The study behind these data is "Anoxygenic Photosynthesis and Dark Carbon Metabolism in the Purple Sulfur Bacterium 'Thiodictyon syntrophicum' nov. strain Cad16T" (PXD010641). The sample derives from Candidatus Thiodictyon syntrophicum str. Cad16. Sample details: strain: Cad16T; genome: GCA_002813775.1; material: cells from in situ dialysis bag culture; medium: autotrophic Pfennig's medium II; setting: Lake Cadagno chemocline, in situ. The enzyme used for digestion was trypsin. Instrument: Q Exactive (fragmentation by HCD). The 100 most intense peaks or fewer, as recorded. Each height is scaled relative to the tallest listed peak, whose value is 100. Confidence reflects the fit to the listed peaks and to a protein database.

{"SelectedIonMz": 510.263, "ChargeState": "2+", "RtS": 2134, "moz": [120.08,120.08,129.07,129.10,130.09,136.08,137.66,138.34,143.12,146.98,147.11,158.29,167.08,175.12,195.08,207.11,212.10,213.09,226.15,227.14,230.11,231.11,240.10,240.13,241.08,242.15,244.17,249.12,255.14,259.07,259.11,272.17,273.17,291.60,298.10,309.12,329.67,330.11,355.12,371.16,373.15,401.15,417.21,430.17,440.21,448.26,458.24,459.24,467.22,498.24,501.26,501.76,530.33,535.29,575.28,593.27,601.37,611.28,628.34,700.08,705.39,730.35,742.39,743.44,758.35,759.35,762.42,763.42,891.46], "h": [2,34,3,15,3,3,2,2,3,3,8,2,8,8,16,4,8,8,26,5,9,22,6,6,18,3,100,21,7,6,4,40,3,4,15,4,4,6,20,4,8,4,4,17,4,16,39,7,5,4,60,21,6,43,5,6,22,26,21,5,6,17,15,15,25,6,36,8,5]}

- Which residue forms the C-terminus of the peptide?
  Lysine (K)

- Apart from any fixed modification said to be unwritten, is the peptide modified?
  No reportable modification.

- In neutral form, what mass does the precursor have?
  1018.511 Da, i.e. (m/z − 1.00728) × 2.

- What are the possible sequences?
  QEGGLSGFPK (confidence 0.99)

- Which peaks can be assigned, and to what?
  120.08 = F immonium; 129.10 = y1-H2O; 130.09 = y1-NH3; 147.11 = y1; 226.15 = y2-H2O; 227.14 = y2-NH3; 230.11 = a2; 240.10 = b2-H2O; 241.08 = b2-NH3; 244.17 = y2; 298.10 = b3-NH3; 355.12 = b4-NH3; 448.26 = y4; 467.22 = b5-H2O; 501.26 = precursor-H2O²⁺; 501.76 = precursor-H2O²⁺+i; 535.29 = y5; 611.28 = b7-H2O; 705.39 = y7; 758.35 = b8-H2O; 759.35 = b8-H2O+i; 762.42 = y8; 763.42 = y8+i; 891.46 = y9

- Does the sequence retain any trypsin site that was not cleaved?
  No site was missed.